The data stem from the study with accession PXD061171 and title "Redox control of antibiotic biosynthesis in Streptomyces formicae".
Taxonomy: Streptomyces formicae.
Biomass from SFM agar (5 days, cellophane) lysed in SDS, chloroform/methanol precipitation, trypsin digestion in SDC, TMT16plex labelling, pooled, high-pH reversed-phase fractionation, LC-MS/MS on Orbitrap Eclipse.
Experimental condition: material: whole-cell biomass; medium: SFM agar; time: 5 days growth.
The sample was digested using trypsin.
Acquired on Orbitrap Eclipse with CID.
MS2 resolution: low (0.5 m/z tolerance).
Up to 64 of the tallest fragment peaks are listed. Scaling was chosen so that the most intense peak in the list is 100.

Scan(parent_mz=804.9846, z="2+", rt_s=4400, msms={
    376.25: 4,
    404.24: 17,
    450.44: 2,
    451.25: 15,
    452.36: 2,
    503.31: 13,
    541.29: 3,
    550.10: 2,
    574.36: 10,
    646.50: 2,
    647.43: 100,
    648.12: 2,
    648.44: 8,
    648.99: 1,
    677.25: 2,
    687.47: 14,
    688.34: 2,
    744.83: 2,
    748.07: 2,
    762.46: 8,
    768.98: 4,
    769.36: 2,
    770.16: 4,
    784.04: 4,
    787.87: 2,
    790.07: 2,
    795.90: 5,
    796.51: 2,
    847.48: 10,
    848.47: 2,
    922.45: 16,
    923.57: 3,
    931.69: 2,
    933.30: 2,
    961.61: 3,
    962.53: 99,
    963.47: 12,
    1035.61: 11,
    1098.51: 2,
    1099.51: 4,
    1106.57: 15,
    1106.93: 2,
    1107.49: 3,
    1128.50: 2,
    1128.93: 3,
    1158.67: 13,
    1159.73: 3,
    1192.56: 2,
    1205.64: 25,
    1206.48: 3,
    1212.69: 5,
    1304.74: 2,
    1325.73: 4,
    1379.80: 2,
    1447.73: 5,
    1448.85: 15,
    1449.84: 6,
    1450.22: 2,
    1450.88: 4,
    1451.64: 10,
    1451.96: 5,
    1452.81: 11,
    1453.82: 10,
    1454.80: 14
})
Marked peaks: a1 at 376.25, b1 at 404.24, y1 at 451.25, y1 isotope at 452.36, b2 at 503.31, b3 at 574.36, y3 at 647.43, b4 at 687.47, b4 isotope at 688.34, y4 at 762.46, p-H2O++ at 795.90, b5 at 847.48, b5 isotope at 848.47, y5 at 922.45, y5 isotope at 923.57, b6 at 962.53, b6 isotope at 963.47, y6 at 1035.61, y7 at 1106.57, b8 at 1158.67, b8 isotope at 1159.73, y8 at 1205.64, y8 isotope at 1206.48
Putative peptide: [TMTpro]-VVALC[Carbamidomethyl]DPVK[TMTpro]
Estimated confidence: near certain
Other possibilities: none found
Mods: a TMTpro tag on the N-terminus, carbamidomethylation on C5 and a TMTpro tag on K9 | Formula: C60[13C]14H127N13[15N]4O19S | Monoisotopic mass: 1607.9566 Da | Intensity explained: 71% | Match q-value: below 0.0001 | Source protein: Glycosyl hydrolase family 109 protein (KY5_0521, A0A291Q1E4) | Protein positions: 107-115 | Protein's organism: Streptomyces formicae